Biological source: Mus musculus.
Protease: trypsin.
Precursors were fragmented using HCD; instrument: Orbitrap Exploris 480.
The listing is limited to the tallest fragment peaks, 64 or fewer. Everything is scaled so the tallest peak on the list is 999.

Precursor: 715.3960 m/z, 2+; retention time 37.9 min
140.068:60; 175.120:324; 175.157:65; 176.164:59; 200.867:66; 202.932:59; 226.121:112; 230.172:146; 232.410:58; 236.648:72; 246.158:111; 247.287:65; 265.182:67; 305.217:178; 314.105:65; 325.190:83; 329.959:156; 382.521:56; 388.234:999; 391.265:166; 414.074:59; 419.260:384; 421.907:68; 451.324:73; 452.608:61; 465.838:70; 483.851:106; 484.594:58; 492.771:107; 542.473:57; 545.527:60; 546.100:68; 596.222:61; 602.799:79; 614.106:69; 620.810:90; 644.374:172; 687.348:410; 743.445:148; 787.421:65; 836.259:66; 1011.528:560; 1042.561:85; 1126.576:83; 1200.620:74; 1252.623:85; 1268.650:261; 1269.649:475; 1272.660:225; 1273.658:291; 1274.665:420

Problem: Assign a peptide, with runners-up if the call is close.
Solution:
  [TMTpro]-NPQVPSDGGVR (prob. 98%)

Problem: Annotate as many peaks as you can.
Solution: 175.120 y1, 226.121 int PQ, 305.217 tag ion, 325.190 int PQV, 388.234 y4, 391.265 a1, 419.260 b1, 644.374 b3, 687.348 y7, 743.445 b4, 1011.528 y10, 1042.561 b7

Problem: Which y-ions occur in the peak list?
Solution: y1, y4, y7 and y10.

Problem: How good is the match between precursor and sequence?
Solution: The m/z should be 715.3896 in theory, so the error is +9.0 ppm.

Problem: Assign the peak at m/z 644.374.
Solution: m/z 644.374: b3, the first 3 residues (NPQ), charge 1+.